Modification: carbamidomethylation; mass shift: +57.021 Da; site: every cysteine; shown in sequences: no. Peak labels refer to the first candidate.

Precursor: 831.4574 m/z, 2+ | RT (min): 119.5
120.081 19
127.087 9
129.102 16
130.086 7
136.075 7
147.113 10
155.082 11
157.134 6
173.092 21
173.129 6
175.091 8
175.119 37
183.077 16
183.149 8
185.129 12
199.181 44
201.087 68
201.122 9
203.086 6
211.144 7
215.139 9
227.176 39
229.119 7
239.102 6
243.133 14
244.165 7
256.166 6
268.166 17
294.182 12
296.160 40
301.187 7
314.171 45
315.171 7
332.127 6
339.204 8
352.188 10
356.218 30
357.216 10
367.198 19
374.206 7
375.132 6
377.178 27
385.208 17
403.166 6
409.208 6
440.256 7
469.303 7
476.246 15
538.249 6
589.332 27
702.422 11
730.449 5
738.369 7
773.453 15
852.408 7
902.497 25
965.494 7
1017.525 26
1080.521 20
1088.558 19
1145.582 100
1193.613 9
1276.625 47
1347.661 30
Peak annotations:
- y(1) +K, 147.113
- y(2) +F, 294.182
- y(3) +D, 409.208
- y(4) +E, 538.249
- y(6) +SL, 738.369
- y(7) +N, 852.408
- y(8) +I, 965.494
- y(9) +D, 1080.521
- y(10) +L, 1193.613
- b(2) +IL, 227.176
- b(3) +E, 356.218
- b(4) +L, 469.303
- y(1)-H2O, 129.102
- y(1)-NH3, 130.086
- a(2), 199.181
- immonium F, 120.081
Ranking:
  ILELLDINSLEDFK (near certain)
Intensity explained: 22%
Backbone bonds with an ion: 11 of 13
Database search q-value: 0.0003
Observed mass: 1660.900 Da
Order not shown by the fragments: S9-L10
Further peaks fit a co-eluting peptide: EALAMGADEAILVSDR, charge 2, m/z 830.91; its peaks: y(1) 175.119, b(2) 201.087, b(3) 314.171, y(3) 377.178, b(4) 385.208, y(4) 476.246, y(5) 589.332, y(7) 773.453, y(8) 902.497, y(9) 1017.525, y(10) 1088.558, y(11) 1145.582, y(12) 1276.625, y(13) 1347.661

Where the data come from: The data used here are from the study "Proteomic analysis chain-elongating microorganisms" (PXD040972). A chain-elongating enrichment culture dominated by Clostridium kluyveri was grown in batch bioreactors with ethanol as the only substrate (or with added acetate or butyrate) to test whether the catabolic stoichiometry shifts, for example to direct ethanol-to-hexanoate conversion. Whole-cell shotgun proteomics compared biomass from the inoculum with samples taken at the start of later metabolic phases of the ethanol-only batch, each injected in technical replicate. Digestion protease: trypsin. Fragmentation was carried out by HCD, with Q Exactive as the instrument.